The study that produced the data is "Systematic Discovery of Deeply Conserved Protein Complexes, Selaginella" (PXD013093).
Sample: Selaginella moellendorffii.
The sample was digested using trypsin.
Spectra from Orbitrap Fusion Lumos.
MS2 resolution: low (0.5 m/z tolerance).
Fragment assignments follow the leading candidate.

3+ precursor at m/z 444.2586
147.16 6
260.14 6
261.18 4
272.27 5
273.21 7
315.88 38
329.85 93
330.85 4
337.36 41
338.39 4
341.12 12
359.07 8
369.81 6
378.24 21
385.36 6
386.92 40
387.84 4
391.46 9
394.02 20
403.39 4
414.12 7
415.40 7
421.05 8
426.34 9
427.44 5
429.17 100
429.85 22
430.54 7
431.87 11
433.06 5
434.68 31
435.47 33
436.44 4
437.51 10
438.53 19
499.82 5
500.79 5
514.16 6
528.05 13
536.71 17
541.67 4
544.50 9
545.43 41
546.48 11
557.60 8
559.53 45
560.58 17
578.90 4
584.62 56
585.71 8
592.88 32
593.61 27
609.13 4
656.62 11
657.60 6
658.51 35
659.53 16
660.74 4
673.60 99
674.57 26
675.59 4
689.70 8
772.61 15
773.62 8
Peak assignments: 147.16 y1, 559.53 y4, 673.60 y5, 337.36 y5^2, 394.02 y6^2, 544.50 y9^2, 391.46 b3, 545.43 b5, 658.51 b6, 329.85 b6^2, 772.61 b7, 386.92 b7^2, 536.71 b9^2, 592.88 b10^2, 438.53 precursor-18^3, 546.48 b5 M+1, 560.58 y4 M+1, 659.53 b6 M+1, 674.57 y5 M+1, 773.62 b7 M+1
Best match: SRFPGLNIWLK (confident)
Molecular formula: C64H99N17O14; Calculated mass: 1329.7557 Da; Precursor error: -1.3 ppm; Observed mass: 1329.754 Da